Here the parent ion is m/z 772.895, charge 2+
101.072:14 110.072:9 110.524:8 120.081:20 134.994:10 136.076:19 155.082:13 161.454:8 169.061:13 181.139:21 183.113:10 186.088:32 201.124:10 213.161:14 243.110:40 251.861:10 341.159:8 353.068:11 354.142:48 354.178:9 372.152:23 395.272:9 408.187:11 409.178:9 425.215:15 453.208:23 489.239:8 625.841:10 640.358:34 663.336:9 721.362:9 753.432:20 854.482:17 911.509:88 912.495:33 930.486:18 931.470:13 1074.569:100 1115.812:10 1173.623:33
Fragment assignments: 101.07 (immonium Q); 136.08 (immonium Y); 169.06 (b2-H2O); 181.14 (y1); 186.09 (GQ internal); 243.11 (GGQ internal); 354.14 (b4-H2O); 372.15 (b4); 395.27 (y3); 453.21 (b5-H2O); 640.36 (y6); 753.43 (y7); 854.48 (y8); 911.51 (y9); 1074.57 (y10); 1173.62 (y11)
Proposed peptide: EGGQVYGTLGGMLTR[Label:13C(6)]
Probability: 99%
PTMs: a heavy SILAC label on R15
Molecular formula: C59[13C]6H107N19O22S
Theoretical neutral mass: 1543.7760 Da
Matched intensity: 66%
Bonds covered: 8 of 14
Precursor neutral mass: 1543.775 Da

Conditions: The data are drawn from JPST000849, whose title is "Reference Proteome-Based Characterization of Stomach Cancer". organism=Homo sapiens. The sample: strain: SNU-1; material: cells; health: stomach cancer; fraction: fraction 7. The enzyme used for digestion was trypsin. Instrument: Q Exactive, HCD.